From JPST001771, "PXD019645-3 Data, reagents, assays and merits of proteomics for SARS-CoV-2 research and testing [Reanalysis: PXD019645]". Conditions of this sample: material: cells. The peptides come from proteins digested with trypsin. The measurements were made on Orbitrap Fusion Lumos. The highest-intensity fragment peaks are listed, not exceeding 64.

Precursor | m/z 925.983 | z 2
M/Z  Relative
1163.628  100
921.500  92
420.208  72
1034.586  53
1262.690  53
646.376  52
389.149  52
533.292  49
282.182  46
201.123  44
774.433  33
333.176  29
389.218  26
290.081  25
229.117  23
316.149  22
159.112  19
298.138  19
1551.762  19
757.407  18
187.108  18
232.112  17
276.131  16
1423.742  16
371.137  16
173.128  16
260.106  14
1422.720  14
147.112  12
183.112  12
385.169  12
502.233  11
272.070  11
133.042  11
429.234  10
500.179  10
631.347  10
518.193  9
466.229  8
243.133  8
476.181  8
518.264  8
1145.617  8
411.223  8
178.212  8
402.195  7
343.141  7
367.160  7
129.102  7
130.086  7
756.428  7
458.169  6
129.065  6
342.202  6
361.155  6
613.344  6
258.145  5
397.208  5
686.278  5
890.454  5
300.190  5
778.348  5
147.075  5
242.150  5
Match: ISVEC[+57.0215]VEIFQLLSGEK [99%]
Monoisotopic mass: 1849.9496 Da
Intensity explained: 88%
Bonds covered: 13 of 15
Measured neutral mass: 1849.951 Da
Labelled peaks: 147.112 y1 +K, 333.176 y3 +GE, 420.208 y4 +S, 533.292 y5 +L, 646.376 y6 +L, 774.433 y7 +Q, 921.500 y8 +F, 1034.586 y9 +I, 1163.628 y10 +E, 1262.690 y11 +V, 1422.720 y12 +C[+57.0215], 1551.762 y13 +E, 201.123 b2 +IS, 300.190 b3 +V, 429.234 b4 +E, 129.102 y1-H2O, 130.086 y1-NH3, 258.145 y2-H2O, 316.149 y3-NH3, 402.195 y4-H2O, 756.428 y7-H2O, 757.407 y7-NH3, 1145.617 y10-H2O, 183.112 b2-H2O, 282.182 b3-H2O, 411.223 b4-H2O, 173.128 a2, 159.112 internal SV-CO, 187.108 internal SV, 229.117 internal VE, 232.112 internal C[+57.0215]V-CO, 242.150 internal QL, 243.133 internal EI, 260.106 internal C[+57.0215]V, 272.070 internal EC[+57.0215]-H2O, 276.131 internal FQ, 290.081 internal EC[+57.0215], 342.202 internal VEI, 371.137 internal VEC[+57.0215]-H2O, 389.149 internal VEC[+57.0215], 389.218 internal IFQ, 476.181 internal SVEC[+57.0215], 502.233 internal C[+57.0215]VEI, 518.193 internal EC[+57.0215]VE, 133.042 C(cam) immonium